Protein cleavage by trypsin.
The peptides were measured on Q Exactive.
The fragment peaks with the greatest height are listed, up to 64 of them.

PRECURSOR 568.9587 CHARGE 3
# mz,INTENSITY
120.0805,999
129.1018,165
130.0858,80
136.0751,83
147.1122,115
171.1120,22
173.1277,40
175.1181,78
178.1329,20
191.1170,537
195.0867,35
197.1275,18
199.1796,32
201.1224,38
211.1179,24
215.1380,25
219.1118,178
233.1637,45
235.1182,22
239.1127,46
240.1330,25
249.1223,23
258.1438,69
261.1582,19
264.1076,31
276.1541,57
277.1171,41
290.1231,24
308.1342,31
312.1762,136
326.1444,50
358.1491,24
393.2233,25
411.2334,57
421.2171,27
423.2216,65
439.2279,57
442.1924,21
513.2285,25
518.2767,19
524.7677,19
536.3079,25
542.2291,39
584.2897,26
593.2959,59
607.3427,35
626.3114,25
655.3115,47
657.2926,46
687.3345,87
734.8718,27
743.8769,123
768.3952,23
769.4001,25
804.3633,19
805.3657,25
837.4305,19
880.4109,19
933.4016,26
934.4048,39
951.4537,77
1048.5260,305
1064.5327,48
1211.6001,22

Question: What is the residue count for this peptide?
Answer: The peptide has 15 residues.

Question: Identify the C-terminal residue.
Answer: Lysine, i.e. K.

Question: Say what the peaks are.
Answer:
120.0805,imm. F
129.1018,y1-H2O
130.0858,y1-NH3
147.1122,y1
173.1277,internal-LS-CO
191.1170,a2
201.1224,internal-LS
211.1179,internal-TH-CO
219.1118,b2
233.1637,internal-FL-CO
235.1182,internal-HP
239.1127,internal-TH
249.1223,internal-FE-CO
258.1438,y2-H2O
261.1582,internal-FL
276.1541,y2
277.1171,internal-FE
308.1342,internal-STH-H2O
326.1444,internal-STH
423.2216,y3
439.2279,internal-LSTH
442.1924,internal-PNTE
513.2285,internal-PNTEA
524.7677,y9(2+)
536.3079,y4
584.2897,y10-H2O(2+)
593.2959,y10(2+)
607.3427,y5
626.3114,internal-PNTEAL
687.3345,y12(2+)
734.8718,y13-H2O(2+)
743.8769,y13(2+)
837.4305,y7
1048.5260,y9

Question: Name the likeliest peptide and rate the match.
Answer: AFLSTHPNTEALFEK
Match probability: 99%

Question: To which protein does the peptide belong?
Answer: non-specific serine/threonine protein kinase (TP53RK, A0A671YH52), residues 189 to 203.